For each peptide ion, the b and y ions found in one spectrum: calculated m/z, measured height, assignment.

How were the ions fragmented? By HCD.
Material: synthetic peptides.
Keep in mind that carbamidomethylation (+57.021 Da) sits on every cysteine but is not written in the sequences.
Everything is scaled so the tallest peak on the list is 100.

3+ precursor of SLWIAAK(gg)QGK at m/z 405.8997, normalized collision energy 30
(147.113, 6)(y1) (201.123, 24)(b2) (204.134, 13)(y2) (323.188, 3)(y5²⁺) (332.193, 23)(y3) (358.706, 6)(y6²⁺) (387.203, 11)(b3) (415.248, 5)(y7²⁺)
(442.753, 3)(b7²⁺) (500.287, 4)(b4) (508.288, 2)(y8²⁺) (571.324, 1)(b5) (574.331, 22)(y4) (645.368, 30)(y5) (716.405, 100)(y6) (829.489, 18)(y7)

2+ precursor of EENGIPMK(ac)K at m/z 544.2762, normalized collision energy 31
(147.113, 8)(y1) (259.092, 5)(b2) (273.159, 3)(y4²⁺) (317.218, 16)(y2) (430.157, 4)(b4) (448.259, 4)(y3) (545.312, 100)(y4) (658.396, 3)(y5)
(715.417, 6)(y6) (829.460, 10)(y7)

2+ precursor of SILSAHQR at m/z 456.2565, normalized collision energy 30
(175.119, 10)(y1) (201.123, 49)(b2) (256.140, 4)(y4²⁺) (299.656, 16)(y5²⁺) (303.178, 7)(y2) (314.207, 5)(b3) (356.198, 38)(y6²⁺) (412.741, 4)(y7²⁺)
(440.236, 14)(y3) (511.274, 19)(y4) (598.306, 80)(y5) (711.390, 100)(y6)

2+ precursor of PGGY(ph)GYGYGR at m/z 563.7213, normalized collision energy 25
(155.081, 24)(b2) (175.119, 9)(y1) (212.103, 11)(b3) (232.140, 18)(y2) (395.204, 6)(y3) (452.225, 33)(y4) (455.133, 22)(b4) (486.684, 11)(y8²⁺)
(512.154, 7)(b5) (515.195, 24)(y9²⁺) (615.289, 11)(y5) (672.310, 30)(y6) (675.217, 15)(b6) (732.239, 4)(b7) (895.302, 9)(b8) (915.340, 11)(y7)
(952.324, 2)(b9) (972.361, 47)(y8) (1029.383, 100)(y9)

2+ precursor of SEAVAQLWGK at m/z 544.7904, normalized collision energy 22
(147.113, 3)(y1) (204.134, 26)(y2) (217.082, 100)(b2) (288.119, 77)(b3) (351.700, 1)(y6²⁺) (387.187, 33)(b4) (390.214, 18)(y3) (401.235, 2)(y7²⁺)
(436.753, 13)(y8²⁺) (458.225, 8)(b5) (501.274, 2)(y9²⁺) (503.298, 11)(y4) (586.283, 3)(b6) (631.356, 16)(y5) (699.367, 5)(b7) (702.393, 70)(y6)
(801.462, 28)(y7) (872.499, 60)(y8) (885.446, 5)(b8)

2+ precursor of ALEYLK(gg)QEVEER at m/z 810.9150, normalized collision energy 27
(175.119, 13)(y1) (185.128, 37)(b2) (304.162, 22)(y2) (314.171, 43)(b3) (433.204, 37)(y3) (477.234, 31)(b4) (516.259, 16)(y7²⁺) (532.273, 23)(y4)
(572.801, 19)(y8²⁺) (590.318, 17)(b5) (654.333, 57)(y9²⁺) (661.315, 36)(y5) (718.854, 36)(y10²⁺) (775.396, 10)(y11²⁺) (789.374, 88)(y6) (832.456, 21)(b6)
(960.515, 7)(b7) (1031.512, 100)(y7) (1089.557, 6)(b8) (1144.596, 54)(y8) (1188.626, 9)(b9) (1307.659, 37)(y9) (1317.668, 4)(b10) (1436.702, 15)(y10)
(1446.711, 3)(b11)